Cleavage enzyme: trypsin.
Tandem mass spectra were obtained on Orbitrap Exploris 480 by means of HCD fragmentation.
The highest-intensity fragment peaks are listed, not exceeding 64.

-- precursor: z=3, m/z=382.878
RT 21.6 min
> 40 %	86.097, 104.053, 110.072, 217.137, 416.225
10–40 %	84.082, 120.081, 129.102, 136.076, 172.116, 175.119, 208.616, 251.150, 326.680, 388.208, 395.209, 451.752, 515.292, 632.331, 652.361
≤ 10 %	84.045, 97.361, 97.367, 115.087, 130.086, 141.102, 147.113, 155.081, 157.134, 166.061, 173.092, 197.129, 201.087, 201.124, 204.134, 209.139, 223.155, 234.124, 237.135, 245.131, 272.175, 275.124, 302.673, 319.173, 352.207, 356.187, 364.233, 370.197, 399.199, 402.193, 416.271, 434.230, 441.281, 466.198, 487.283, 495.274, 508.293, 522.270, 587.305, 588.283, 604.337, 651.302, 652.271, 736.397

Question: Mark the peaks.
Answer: y1 175.119 | y3 319.173 | y4 416.225 | y4 2+ 208.616 | y5 515.292 | y6 2+ 326.680 | y7 2+ 395.209 | y8 2+ 451.752 | y9 2+ 508.293 | b2 245.131 | b4 495.274 | b5 632.331 | y4-NH3 399.199 | a2 217.137 | a5 604.337 | int. PG 155.081 | int. VP 197.129 | int. HV-CO 209.139 | int. LH-CO 223.155 | int. HV 237.135 | int. LH 251.150 | int. HH 275.124 | int. ILH 364.233 | int. LHH 388.208 | immonium L/I 86.097 | immonium M 104.053 | immonium H 110.072

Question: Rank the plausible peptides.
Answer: MILHHVPGSR (0.99)

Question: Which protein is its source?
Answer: Glutathione S-transferase, N-terminal domain (Pden_3640, A1B863), residues 1 to 10.